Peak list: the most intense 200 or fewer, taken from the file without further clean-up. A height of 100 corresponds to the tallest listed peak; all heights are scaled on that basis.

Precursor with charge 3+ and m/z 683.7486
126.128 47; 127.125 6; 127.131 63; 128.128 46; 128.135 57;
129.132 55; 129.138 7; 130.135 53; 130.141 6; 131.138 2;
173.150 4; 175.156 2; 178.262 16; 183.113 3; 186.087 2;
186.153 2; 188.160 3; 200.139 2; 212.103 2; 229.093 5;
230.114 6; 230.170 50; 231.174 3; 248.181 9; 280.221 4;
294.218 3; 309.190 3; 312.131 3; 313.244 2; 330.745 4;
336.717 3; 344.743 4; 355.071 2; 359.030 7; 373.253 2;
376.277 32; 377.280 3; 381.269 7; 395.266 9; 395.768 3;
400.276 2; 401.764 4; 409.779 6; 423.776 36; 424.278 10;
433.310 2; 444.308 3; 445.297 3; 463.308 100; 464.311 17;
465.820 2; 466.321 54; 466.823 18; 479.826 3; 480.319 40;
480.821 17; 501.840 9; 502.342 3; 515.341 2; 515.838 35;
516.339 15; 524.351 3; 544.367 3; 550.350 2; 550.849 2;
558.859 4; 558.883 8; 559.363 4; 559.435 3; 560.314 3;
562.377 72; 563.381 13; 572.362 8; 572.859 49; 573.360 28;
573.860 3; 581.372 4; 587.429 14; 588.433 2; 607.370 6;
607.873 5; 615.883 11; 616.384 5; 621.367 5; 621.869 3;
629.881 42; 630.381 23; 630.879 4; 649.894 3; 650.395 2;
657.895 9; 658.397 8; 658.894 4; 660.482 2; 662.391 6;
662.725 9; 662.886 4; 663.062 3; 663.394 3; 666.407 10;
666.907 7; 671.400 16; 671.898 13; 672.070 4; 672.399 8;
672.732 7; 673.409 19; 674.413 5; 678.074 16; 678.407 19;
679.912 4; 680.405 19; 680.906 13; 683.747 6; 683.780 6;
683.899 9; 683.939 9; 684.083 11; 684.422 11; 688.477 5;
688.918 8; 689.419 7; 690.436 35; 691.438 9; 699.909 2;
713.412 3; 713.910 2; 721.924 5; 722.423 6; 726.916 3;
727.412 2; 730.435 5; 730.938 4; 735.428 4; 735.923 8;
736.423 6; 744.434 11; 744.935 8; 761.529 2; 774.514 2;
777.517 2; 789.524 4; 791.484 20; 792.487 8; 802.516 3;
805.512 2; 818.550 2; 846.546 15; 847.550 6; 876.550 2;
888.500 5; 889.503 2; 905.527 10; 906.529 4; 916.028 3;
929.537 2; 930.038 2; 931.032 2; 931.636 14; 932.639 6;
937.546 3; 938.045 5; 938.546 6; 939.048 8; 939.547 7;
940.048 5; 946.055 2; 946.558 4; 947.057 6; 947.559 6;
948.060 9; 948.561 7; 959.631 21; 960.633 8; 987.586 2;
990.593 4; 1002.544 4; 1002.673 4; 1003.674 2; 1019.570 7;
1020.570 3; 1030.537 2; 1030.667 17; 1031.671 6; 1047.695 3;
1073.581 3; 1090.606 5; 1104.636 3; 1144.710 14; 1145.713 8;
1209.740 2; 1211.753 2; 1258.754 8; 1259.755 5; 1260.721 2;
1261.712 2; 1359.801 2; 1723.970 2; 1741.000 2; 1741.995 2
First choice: [TMT6plex]-K[TMT6plex]TTGLANNTQVSK[TMT6plex]
Probability correct: 0.99
Molecular formula: C80[13C]12H160N21[15N]3O27; Monoisotopic mass: 2048.2198 Da; Precursor error: +2.0 ppm; Bond coverage: 12 of 12
Fragment ions:
126.128,reporter
127.125,reporter
127.131,reporter
128.128,reporter
128.135,reporter
129.132,reporter
129.138,reporter
130.135,reporter
130.141,reporter
131.138,reporter
186.087,internal AN
212.103,internal TQ-H2O
229.093,internal NN
230.114,internal TQ
230.170,intact tag
231.174,intact tag M+1
294.218,b1++
336.717,y4-H2O++
344.743,b2++
376.277,y1
377.280,y1 M+1
395.266,b3++
395.768,b3++ M+1
423.776,b4++
424.278,b4++ M+1
445.297,y2-H2O
463.308,y2
464.311,y2 M+1
480.319,b5++
480.821,b5++ M+1
515.838,b6++
516.339,b6++ M+1
544.367,y3-H2O
559.435,a1
562.377,y3
563.381,y3 M+1
572.859,b7++
573.360,b7++ M+1
573.860,b7++ M+2
587.429,b1
588.433,b1 M+1
621.367,b8-NH3++
621.869,b8-NH3++ M+1
629.881,b8++
630.381,b8++ M+1
630.879,b8++ M+2
660.482,a2
671.400,b9-H2O++
671.898,b9-H2O++ M+1
672.399,b9-H2O++ M+2
673.409,y4-NH3
674.413,y4-NH3 M+1
678.074,precursor-NH3+++
678.407,precursor-NH3+++ M+1
680.405,b9++
680.906,b9++ M+1
683.747,precursor+++
688.477,b2
690.436,y4
691.438,y4 M+1
735.428,b10-H2O++
735.923,b10-NH3++
736.423,b10-NH3++ M+1
744.434,b10++
744.935,b10++ M+1
761.529,a3
789.524,b3
791.484,y5
792.487,y5 M+1
818.550,a4
846.546,b4
847.550,b4 M+1
888.500,y6-NH3
889.503,y6-NH3 M+1
905.527,y6
906.529,y6 M+1
931.636,a5
932.639,a5 M+1
959.631,b5
960.633,b5 M+1
1002.544,y7-NH3
1002.673,a6
1003.674,a6 M+1
1019.570,y7
1020.570,y7 M+1
1030.667,b6
1031.671,b6 M+1
1073.581,y8-NH3
1090.606,y8
1144.710,b7
1145.713,b7 M+1
1258.754,b8
1259.755,b8 M+1
1260.721,y10
1359.801,b9

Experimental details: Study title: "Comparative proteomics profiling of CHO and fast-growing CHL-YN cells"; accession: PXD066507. The biological source of the sample is Cricetulus griseus. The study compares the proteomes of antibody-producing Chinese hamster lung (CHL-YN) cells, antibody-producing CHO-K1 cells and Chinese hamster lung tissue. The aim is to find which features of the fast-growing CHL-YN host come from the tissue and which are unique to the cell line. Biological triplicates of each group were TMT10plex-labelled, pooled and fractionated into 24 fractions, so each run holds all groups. Recorded for this sample: tmt channels: CHO-K1-IgG cells, CHL-YN-IgG cells, lung tissue (triplicates); fraction: 24. The sample was digested using trypsin. The measurements used Orbitrap Fusion Lumos as the mass spectrometer and HCD for fragmentation.